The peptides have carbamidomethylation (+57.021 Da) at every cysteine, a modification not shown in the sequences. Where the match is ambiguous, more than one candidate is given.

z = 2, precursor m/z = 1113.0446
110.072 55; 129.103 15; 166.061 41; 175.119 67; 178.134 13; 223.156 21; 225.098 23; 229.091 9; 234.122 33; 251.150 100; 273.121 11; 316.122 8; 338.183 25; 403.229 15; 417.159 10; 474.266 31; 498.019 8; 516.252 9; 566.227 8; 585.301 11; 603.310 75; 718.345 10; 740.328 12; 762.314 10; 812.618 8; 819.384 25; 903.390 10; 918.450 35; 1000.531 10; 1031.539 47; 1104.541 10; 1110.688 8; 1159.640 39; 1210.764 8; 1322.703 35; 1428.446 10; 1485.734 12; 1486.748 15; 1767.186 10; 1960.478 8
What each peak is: 175.12 (y1); 403.23 (y3); 474.27 (y4); 603.31 (y5); 718.35 (y6); 819.38 (y7); 918.45 (y8); 1031.54 (y9); 1159.64 (y10); 1322.70 (y11); 1485.73 (y12); 251.15 (b2); 338.18 (b3); 740.33 (b7); 903.39 (b8); 273.12 (y2-NH3); 585.30 (y5-H2O); 223.16 (a2); 1104.54 (precursor-NH3^2+); 225.10 (HS internal); 229.09 (NN internal); 316.12 (SNN internal); 417.16 (TDEA internal); 110.07 (imm. H); 1486.75 (y12 13C)
ID: IHSSSNNYYKLVTDEALDR (0.99)
PTMs: none
Calculated monoisotopic mass: 2224.0760 Da
Precursor mass error: -0.6 ppm
Matched intensity: 78%
Backbone bonds with an ion: 13 of 18
Neutral mass: 2224.075 Da

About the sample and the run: Sample details: run type: standard. The technique used to fragment the peptides was HCD. The peptides are synthetic standards.